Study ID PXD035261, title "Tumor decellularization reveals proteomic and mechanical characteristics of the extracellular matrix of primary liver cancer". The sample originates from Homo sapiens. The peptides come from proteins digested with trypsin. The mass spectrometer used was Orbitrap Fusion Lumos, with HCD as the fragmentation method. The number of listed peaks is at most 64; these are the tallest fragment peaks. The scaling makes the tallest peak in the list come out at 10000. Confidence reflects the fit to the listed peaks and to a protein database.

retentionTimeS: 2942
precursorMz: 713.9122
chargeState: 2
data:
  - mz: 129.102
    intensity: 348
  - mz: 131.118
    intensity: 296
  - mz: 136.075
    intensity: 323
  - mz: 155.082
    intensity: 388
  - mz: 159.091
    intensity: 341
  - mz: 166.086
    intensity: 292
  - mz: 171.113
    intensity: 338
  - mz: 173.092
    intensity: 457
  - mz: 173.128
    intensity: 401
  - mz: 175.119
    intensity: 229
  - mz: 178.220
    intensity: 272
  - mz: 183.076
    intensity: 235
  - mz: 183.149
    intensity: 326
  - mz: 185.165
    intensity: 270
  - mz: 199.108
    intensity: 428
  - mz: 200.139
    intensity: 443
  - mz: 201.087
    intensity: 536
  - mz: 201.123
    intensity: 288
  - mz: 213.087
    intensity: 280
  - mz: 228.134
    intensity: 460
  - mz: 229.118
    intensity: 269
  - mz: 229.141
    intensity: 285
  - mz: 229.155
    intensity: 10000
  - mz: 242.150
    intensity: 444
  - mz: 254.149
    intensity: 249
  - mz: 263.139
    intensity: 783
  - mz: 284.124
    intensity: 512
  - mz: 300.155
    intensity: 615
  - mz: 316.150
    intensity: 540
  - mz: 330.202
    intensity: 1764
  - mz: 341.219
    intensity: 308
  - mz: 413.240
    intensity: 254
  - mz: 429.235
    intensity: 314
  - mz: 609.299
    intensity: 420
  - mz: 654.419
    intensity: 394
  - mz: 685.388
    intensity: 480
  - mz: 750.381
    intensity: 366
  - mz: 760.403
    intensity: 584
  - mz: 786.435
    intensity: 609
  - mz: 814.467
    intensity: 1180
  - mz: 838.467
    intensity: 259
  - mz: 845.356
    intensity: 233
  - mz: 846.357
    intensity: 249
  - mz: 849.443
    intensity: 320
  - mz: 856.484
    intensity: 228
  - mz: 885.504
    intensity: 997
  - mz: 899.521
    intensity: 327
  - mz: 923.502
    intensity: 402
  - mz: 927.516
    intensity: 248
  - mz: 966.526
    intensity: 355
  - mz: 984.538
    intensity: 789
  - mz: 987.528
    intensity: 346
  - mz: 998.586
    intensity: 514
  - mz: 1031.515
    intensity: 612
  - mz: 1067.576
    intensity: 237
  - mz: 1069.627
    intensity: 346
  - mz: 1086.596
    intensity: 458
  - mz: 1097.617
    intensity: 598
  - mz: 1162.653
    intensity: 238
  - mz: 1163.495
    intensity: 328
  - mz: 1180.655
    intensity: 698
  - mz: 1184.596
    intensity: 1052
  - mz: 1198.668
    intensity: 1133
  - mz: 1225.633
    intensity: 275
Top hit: EAVLKLSDAGITPL
Reliability: firm
Modified residues: none; Calculated mass: 1425.8079 Da; Precursor error: +1.4 ppm; Measured neutral mass: 1425.810 Da
Assignments: internal AV 171.113 | a2+ 173.092 | internal LS-CO 173.128 | b2-H2O+ 183.076 | internal TP 199.108 | b2+ 201.087 | internal LS 201.123 | y2+ 229.155 | internal AGI 242.150 | b3+ 300.155 | internal LSD 316.150 | y3+ 330.202 | b4+ 413.240 | b6+ 654.419 | b8-H2O+ 838.467 | b8+ 856.484 | a9+ 899.521 | b9+ 927.516 | b10-H2O+ 966.526 | b10+ 984.538 | a11+ 1069.627 | b11+ 1097.617 | b12-H2O+ 1180.655 | b12+ 1198.668